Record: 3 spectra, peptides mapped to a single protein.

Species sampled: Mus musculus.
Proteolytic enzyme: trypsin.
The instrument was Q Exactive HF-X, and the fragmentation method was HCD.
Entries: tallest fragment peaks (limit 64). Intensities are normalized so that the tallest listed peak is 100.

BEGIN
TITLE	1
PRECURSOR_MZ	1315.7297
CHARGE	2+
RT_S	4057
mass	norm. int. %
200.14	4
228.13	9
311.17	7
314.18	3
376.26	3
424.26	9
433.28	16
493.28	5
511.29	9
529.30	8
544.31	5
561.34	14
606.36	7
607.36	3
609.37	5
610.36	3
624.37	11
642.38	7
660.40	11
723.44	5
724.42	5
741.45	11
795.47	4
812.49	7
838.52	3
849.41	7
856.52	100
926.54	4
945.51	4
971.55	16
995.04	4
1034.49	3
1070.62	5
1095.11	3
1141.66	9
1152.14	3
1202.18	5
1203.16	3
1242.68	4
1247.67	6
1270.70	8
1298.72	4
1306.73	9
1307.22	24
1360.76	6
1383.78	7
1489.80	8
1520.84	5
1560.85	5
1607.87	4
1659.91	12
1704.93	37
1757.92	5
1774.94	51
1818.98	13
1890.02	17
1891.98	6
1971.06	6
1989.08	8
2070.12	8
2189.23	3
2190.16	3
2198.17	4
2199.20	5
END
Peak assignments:
200.14 → a_2
228.13 → b_2
311.17 → b_3-H2O
314.18 → internal-QGK
376.26 → y_3
424.26 → b_4-H2O
433.28 → y_4
511.29 → b_5-H2O
529.30 → b_5
544.31 → y_5-NH3
561.34 → y_5
609.37 → internal-PVVQGK
624.37 → b_6-H2O
642.38 → b_6
660.40 → y_6
723.44 → b_7-H2O
724.42 → b_7-NH3
741.45 → b_7
795.47 → b_8-NH3
812.49 → b_8
838.52 → y_8-H2O
856.52 → y_8
926.54 → b_9
945.51 → y_18(2+)
971.55 → y_9
995.04 → y_19(2+)
1070.62 → y_10
1095.11 → y_21(2+)
1141.66 → y_11
1202.18 → y_23(2+)
1242.68 → b_24(2+)
1247.67 → b_12
1270.70 → y_12
1306.73 → precursor-H2O(2+)
1307.22 → precursor-NH3(2+)
1360.76 → b_13
1383.78 → y_13
1489.80 → b_14
1520.84 → y_14
1560.85 → b_15
1607.87 → y_15
1659.91 → b_16
1704.93 → y_16
1757.92 → b_17-NH3
1774.94 → b_17
1818.98 → y_17
1890.02 → y_18
1971.06 → b_19
1989.08 → y_19
2070.12 → b_20
2198.17 → b_21
Candidate sequences:
1) NITLSLVANPSHLEAVDPVVQGKTK [very high, 99%]

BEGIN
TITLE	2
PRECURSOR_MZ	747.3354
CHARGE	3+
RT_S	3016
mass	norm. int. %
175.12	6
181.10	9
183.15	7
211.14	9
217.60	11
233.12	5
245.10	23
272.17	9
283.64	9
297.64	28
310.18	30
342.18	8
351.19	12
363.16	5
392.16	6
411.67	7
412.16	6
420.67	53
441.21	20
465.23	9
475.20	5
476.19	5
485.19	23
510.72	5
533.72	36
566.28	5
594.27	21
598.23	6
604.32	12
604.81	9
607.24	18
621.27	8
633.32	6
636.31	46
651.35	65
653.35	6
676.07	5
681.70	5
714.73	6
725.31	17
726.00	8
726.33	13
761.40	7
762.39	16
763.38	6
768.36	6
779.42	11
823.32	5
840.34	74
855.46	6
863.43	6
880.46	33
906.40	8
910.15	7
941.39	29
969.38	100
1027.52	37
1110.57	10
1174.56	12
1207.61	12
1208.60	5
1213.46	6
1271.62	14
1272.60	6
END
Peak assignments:
183.15 → internal-PL-CO
211.14 → internal-PL
233.12 → b_4(2+)
245.10 → internal-PM[+15.9949]
297.64 → b_5(2+)
310.18 → y_2
342.18 → internal-PLM
351.19 → b_3
363.16 → b_6(2+)
392.16 → internal-PM[+15.9949]F
411.67 → b_7-H2O(2+)
412.16 → b_7-NH3(2+)
420.67 → b_7(2+)
441.21 → y_3
465.23 → b_4
476.19 → b_8-H2O(2+)
485.19 → b_8(2+)
533.72 → b_9(2+)
566.28 → a_5
594.27 → b_5
598.23 → b_10-H2O(2+)
607.24 → b_10(2+)
621.27 → internal-PM[+15.9949]FTQ
636.31 → y_10(2+)
651.35 → y_5
725.31 → b_6
726.00 → precursor-CH4SO(3+)
762.39 → y_6-NH3
779.42 → y_6
823.32 → b_7-NH3
840.34 → b_7
863.43 → y_7-NH3
880.46 → y_7
941.39 → a_8
969.38 → b_8
1027.52 → y_8
1174.56 → y_9
1207.61 → y_10-CH4SO
1213.46 → b_10
1271.62 → y_10
Candidate sequences:
1) RGHNEMDEPM[+15.9949]FTQPLMYK [very high, 99%]

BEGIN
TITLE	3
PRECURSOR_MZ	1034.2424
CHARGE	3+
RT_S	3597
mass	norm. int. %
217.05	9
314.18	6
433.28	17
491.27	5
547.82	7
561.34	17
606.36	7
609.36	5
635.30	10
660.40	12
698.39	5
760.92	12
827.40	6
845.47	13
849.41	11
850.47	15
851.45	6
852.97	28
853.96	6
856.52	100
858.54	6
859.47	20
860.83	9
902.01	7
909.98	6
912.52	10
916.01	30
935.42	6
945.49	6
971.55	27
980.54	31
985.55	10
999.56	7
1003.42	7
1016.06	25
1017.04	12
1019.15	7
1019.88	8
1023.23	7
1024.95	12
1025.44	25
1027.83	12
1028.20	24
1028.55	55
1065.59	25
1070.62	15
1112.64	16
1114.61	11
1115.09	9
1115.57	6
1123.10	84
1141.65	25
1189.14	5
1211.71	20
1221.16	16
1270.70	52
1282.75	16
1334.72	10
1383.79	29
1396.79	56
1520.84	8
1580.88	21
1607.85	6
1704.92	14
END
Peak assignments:
314.18 → internal-QGK
433.28 → y_4
491.27 → b_9-H2O(2+)
547.82 → b_10-H2O(2+)
561.34 → y_5
606.36 → b_11(2+)
660.40 → y_6
698.39 → b_6
760.92 → y_14(2+)
850.47 → b_16-H2O(2+)
852.97 → y_16(2+)
856.52 → y_8
859.47 → b_16(2+)
909.98 → y_17(2+)
912.52 → b_8
916.01 → b_17(2+)
945.49 → y_18(2+)
971.55 → y_9
980.54 → b_18(2+)
999.56 → b_9
1016.06 → b_19(2+)
1028.55 → precursor-NH3(3+)
1065.59 → b_20(2+)
1070.62 → y_10
1112.64 → b_10
1123.10 → b_21(2+)
1141.65 → y_11
1211.71 → b_11
1221.16 → b_23(2+)
1270.70 → y_12
1282.75 → b_12
1334.72 → b_25(2+)
1383.79 → y_13
1396.79 → b_13
1520.84 → y_14
1580.88 → b_15
1704.92 → y_16
Candidate sequences:
1) VTNRNITLSLVANPSHLEAVDPVVQGKTK [very high, 99%]

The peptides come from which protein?
2-oxoglutarate dehydrogenase-like, mitochondrial (Ogdhl, E9Q7L0).

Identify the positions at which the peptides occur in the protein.
VTNRNITLSLVANPSHLEAVDPVVQGKTK (367-395), NITLSLVANPSHLEAVDPVVQGKTK (371-395), RGHNEMDEPMFTQPLMYK (517-534).

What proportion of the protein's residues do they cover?
47 out of 1029 residues (5%).